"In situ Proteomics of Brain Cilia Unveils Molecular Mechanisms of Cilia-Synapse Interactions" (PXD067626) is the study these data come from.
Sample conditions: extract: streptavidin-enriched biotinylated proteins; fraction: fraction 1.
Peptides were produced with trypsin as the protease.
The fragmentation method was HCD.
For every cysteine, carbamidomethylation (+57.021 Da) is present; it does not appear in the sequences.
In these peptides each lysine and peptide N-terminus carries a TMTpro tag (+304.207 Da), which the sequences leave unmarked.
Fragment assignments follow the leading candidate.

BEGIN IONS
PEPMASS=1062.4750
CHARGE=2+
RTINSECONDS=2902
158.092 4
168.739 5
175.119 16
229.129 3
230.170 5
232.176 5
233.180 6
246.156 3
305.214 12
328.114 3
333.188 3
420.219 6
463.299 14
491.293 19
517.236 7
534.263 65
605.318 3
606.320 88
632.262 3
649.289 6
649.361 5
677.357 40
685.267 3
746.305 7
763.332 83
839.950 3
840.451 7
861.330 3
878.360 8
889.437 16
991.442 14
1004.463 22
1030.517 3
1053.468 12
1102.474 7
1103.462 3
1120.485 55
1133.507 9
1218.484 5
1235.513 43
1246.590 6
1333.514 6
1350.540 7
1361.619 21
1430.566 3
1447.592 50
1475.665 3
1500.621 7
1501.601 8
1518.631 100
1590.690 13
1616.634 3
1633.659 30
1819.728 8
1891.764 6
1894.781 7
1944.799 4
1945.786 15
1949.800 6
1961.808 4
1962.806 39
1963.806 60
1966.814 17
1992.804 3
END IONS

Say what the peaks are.
175.119  y1
246.156  y2
333.188  y3
420.219  y4
534.263  y5
649.289  y6
763.332  y7
878.360  y8
991.442  y9
1120.485  y10
1235.513  y11
1350.540  y12
1447.592  y13
1518.631  y14
1633.659  y15
491.293  b1
606.320  b2
677.357  b3
889.437  b5
1004.463  b6
1133.507  b7
1246.590  b8
1361.619  b9
1475.665  b10
1590.690  b11
158.092  y1-NH3
229.129  y2-NH3
517.236  y5-NH3
632.262  y6-NH3
746.305  y7-NH3
861.330  y8-NH3
1102.474  y10-H2O
1103.462  y10-NH3
1218.484  y11-NH3
1333.514  y12-NH3
1430.566  y13-NH3
1500.621  y14-H2O
1501.601  y14-NH3
1616.634  y15-NH3
463.299  a1
649.361  a3
1053.468  p-H2O++
328.114  internal-PDD
685.267  internal-PDDELD
305.214  intact tag

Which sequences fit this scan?
* WDAPDDELDNDNSSAR	secure

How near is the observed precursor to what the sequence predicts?
m/z calculated: 1062.4755. Resulting error: -0.5 ppm.

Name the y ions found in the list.
y1, y2, y3, y4, y5, y6, y7, y8, y9, y10, y11, y12, y13, y14 and y15.

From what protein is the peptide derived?
Spectrin beta chain, erythrocytic (Sptb, P15508), residues 23 to 38.

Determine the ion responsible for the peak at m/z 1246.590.
The peak at m/z 1246.590 comes from b8, that is, the first 8 residues (WDAPDDEL), charge 1+.